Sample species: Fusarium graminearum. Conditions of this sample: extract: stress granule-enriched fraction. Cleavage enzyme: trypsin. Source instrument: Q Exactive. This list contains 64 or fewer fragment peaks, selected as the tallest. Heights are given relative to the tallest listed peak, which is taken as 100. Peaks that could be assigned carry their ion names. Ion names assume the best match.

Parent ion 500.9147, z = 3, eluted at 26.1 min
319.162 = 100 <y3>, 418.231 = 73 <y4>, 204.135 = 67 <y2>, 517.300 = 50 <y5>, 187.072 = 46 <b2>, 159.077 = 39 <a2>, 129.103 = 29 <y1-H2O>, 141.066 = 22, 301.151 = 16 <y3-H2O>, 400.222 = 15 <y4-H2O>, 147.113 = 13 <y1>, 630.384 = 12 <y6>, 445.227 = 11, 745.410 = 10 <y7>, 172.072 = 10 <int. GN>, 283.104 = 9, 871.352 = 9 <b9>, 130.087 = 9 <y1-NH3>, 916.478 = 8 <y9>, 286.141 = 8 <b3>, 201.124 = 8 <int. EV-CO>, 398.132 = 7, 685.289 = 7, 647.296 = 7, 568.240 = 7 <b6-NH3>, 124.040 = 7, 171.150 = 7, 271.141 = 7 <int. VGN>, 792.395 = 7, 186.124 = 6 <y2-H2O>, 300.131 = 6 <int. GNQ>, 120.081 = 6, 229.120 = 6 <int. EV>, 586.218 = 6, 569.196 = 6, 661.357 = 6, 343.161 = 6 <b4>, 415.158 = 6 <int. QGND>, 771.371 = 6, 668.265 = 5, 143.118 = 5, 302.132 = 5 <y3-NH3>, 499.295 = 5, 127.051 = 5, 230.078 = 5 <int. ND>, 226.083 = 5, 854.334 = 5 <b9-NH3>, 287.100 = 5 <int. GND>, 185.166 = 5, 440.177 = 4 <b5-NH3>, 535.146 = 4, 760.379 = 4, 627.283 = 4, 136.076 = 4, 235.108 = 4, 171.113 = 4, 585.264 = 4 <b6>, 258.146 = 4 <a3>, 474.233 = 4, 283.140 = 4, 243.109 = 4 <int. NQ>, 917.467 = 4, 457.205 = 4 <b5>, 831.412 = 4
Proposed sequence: GEVGNQGNDLVVN[Deamidated]GK
Match probability: 99%
Not ruled out: none found
PTMs: deamidation on N13; Theoretical neutral mass: 1499.7216 Da; Mass error: +0.4 ppm; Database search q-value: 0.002; Protein match: Glyceraldehyde-3-phosphate dehydrogenase (FUG_LOCUS356247, A0A2H3FL45); Neutral mass: 1499.722 Da; Stretches of unproven order: G1-E2, G7-N8